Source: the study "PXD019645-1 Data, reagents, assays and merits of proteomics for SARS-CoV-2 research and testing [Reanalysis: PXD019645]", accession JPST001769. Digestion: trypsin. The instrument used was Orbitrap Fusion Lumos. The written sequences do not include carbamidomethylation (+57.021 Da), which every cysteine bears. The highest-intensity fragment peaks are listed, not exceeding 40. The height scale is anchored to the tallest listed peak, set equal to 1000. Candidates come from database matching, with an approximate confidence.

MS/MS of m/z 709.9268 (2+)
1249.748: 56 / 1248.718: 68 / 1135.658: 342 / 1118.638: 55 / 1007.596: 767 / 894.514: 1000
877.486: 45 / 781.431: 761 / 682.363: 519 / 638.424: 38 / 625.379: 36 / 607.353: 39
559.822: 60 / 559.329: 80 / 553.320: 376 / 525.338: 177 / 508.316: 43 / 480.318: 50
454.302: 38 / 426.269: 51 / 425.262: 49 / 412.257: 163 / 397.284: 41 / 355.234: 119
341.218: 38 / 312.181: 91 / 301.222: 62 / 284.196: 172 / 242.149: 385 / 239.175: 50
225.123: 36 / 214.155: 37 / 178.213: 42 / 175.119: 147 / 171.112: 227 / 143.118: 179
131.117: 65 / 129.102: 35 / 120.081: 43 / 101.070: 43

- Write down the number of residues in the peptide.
  The peptide is 13 residues long.

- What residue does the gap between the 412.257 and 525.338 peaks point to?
  The peaks are 113.081 apart, matching leucine or isoleucine (L/I) with residue mass 113.084.

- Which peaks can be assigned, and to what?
  y1 +R 175.12; y2 +H 312.18; y3 +L 425.26; y5 +GA 553.32; y6 +E 682.36; y7 +V 781.43; y8 +L 894.51; y9 +L 1007.60; y10 +Q 1135.66; b2 +AV 171.11; b3 +L 284.20; b4 +Q 412.26; b5 +L 525.34; b6 +L 638.42; y8-NH3 877.49; y10-NH3 1118.64; y10-H2O^2+ 559.33; y10-NH3^2+ 559.82; b5-NH3 508.32; a2 143.12; int LQ-CO 214.16; int LQ 242.15; int VLQ 341.22; int LQL 355.23; int VLQL 454.30; Q immonium 101.07

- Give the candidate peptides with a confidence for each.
  AVLQLLVEGALHR (confident, 99%)

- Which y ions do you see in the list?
  y1, y2, y3, y5, y6, y7, y8, y9 and y10.

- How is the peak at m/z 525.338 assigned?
  That's b5 at m/z 525.338, in other words the first 5 residues (AVLQL), charge 1+.